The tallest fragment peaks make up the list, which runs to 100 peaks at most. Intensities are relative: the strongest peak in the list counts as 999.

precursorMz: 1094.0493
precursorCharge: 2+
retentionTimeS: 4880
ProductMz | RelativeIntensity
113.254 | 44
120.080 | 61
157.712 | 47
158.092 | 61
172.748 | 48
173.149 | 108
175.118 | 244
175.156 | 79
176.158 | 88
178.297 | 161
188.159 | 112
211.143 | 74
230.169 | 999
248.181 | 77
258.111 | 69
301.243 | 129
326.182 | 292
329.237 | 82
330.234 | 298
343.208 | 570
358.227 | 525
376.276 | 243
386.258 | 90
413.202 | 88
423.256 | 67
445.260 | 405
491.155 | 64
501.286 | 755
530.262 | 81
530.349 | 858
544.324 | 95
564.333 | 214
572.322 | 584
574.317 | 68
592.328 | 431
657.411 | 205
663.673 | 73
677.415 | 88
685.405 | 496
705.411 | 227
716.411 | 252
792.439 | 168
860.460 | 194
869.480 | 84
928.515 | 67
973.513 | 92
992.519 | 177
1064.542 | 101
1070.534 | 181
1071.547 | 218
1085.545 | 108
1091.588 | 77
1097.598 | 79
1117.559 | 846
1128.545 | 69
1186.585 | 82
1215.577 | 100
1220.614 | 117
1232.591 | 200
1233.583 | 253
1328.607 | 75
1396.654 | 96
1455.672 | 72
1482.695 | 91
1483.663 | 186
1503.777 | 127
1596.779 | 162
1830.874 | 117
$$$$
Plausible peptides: {"(tmt)-QSFLSYN(deam)GAEQFLEPAR": "99%"}
Mods: a TMT 6/10/11-plex tag on the N-terminus and deamidation on N7 | Mass error: -0.3 ppm | Share of listed intensity explained: 47% | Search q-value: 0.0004 | Protein: ATP-binding cassette sub-family B member 10, mitochondrial (Abcb10, Q9JI39) | Location: 698-714 | Measured neutral mass: 2186.084 Da
Matched peaks: 120.080 F immonium; 158.092 y1-NH3; 175.118 y1; 230.169 tag ion; 326.182 y3-NH3; 330.234 a1; 343.208 y3; 358.227 b1; 445.260 b2; 564.333 a3; 574.317 b3-H2O; 592.328 b3; 677.415 a4; 705.411 b4; 792.439 b5; 860.460 y7; 1070.534 b7; 1071.547 b7 M+1; 1117.559 y10; 1232.591 y11; 1482.695 y13

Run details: Species in the dataset: Homo sapiens and Mus musculus. Proteins were proteolysed with trypsin. Fragmentation type: HCD.